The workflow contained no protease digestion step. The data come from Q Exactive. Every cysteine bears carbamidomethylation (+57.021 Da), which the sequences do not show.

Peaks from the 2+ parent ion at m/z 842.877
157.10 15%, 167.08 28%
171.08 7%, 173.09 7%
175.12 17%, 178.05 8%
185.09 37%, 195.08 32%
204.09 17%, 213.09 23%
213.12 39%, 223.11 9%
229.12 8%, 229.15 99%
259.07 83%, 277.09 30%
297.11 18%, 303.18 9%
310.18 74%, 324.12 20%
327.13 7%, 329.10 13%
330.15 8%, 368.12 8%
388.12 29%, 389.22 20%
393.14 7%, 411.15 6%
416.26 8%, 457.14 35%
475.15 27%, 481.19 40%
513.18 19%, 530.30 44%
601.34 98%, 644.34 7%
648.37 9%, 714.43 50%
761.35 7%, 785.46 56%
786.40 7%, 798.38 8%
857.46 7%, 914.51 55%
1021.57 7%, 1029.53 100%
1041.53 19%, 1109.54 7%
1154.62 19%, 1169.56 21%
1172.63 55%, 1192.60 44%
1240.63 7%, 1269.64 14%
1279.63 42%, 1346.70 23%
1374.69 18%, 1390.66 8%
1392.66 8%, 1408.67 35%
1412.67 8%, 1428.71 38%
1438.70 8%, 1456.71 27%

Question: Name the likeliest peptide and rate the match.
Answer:
1) EM(ox)ESYDEAIANLQR - 99%

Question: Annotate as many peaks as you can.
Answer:
- 1029.53: y9
- 601.34: y5
- 259.07: b2-18
- 785.46: y7
- 914.51: y8
- 714.43: y6
- 530.30: y4
- 1192.60: y10
- 1279.63: y11
- 1408.67: y12
- 277.09: b2
- 388.12: b3-18
- 475.15: b4-18
- 213.09: b2-64
- 175.12: y1
- 303.18: y2
- 1390.66: y12-18
- 416.26: y3

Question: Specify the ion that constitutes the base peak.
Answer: You are looking at y9 at m/z 1029.53, which corresponds to the last 9 residues (DEAIANLQR), charge 1+.